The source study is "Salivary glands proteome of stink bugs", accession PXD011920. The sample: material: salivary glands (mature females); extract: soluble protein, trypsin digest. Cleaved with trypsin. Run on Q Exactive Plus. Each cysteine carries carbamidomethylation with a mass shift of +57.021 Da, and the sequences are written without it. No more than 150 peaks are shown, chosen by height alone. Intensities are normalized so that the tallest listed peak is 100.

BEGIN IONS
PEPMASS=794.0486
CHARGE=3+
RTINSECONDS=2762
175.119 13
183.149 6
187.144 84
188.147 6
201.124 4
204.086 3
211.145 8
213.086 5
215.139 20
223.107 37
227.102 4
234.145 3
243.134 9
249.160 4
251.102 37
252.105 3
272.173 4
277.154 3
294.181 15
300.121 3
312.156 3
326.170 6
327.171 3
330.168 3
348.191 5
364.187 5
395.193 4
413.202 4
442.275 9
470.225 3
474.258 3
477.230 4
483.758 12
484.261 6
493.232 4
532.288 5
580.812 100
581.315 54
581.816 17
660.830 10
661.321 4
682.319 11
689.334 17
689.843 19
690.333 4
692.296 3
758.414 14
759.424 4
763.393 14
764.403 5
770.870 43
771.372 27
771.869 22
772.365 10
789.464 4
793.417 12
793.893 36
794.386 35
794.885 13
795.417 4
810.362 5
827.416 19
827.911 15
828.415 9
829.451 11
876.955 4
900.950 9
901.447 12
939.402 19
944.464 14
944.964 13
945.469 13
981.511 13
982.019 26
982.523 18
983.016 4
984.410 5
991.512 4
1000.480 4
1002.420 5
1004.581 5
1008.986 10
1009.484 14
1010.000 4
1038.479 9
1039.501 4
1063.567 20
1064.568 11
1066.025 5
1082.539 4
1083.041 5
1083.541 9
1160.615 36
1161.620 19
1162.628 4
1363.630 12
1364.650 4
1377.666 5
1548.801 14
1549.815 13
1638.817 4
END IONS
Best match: SYIESFLYGCPPHAGGGIGLER 0.99
PTMs: only the fixed ones | Theoretical neutral mass: 2379.1318 Da | Precursor mass error: -3.3 ppm | Bonds covered: 15 of 21 | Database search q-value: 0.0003 | Precursor neutral mass: 2379.124 Da | Order not shown by the fragments: S1-Y2, I18-E21
Annotated peaks: y1+ (175.12) | int IE-CO (215.14) | a2+ (223.11) | int IE (243.13) | int YI-CO (249.16) | b2+ (251.10) | b2+ M+1 (252.11) | int YI (277.15) | y5++ (294.18) | int IES-H2O (312.16) | int IES (330.17) | int SFL (348.19) | b3+ (364.19) | y10++ (483.76) | y10++ M+1 (484.26) | b4+ (493.23) | y11++ (532.29) | y12++ (580.81) | y12++ M+1 (581.32) | y12++ M+2 (581.82) | y13++ (660.83) | y14++ (689.33) | y8+ (758.41) | y8+ M+1 (759.42) | y15++ (770.87) | y15++ M+1 (771.37) | y15++ M+2 (771.87) | y15++ M+3 (772.37) | y16++ (827.42) | y16++ M+1 (827.91) | y16++ M+2 (828.42) | y9+ (829.45) | y17++ (900.95) | y17++ M+1 (901.45) | y18++ (944.46) | y18++ M+1 (944.96) | y18++ M+2 (945.47) | y19-NH3++ (1000.48) | y19++ (1008.99) | y19++ M+1 (1009.48) | y11+ (1063.57) | y11+ M+1 (1064.57) | y12+ (1160.62) | y12+ M+1 (1161.62) | y12+ M+2 (1162.63) | y14+ (1377.67)